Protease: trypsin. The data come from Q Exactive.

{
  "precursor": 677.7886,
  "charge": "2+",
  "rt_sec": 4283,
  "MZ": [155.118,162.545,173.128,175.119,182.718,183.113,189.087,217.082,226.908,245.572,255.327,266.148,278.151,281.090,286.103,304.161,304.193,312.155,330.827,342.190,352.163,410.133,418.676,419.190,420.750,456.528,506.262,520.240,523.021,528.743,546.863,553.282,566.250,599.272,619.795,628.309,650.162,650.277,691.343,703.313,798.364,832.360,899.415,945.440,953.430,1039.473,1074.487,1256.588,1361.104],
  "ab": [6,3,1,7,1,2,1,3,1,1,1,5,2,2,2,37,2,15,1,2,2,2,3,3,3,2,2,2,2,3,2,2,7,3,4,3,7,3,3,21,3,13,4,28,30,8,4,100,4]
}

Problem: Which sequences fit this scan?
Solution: S(ph)IELEHFDER (0.99)

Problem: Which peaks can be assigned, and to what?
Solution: 175.119 = y1; 183.113 = b2-98; 281.090 = b2; 304.161 = y2; 312.155 = b3-98; 352.163 = y5^2; 410.133 = b3; 419.190 = y3; 528.743 = y8-18^2; 691.343 = b6-98; 703.313 = y5; 832.360 = y6; 945.440 = y7; 953.430 = b8-98; 1074.487 = y8

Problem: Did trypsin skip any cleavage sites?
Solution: None present.

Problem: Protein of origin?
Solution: Serine/threonine-protein kinase DCLK2 (LOC113041342, A0A6P6J5T7, Carassius auratus), residues 6 to 15; the same sequence is also encoded elsewhere (other genes: 1).

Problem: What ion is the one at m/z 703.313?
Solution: Peak at m/z 703.313, assigned y5: the last 5 residues (HFDER), charge 1+.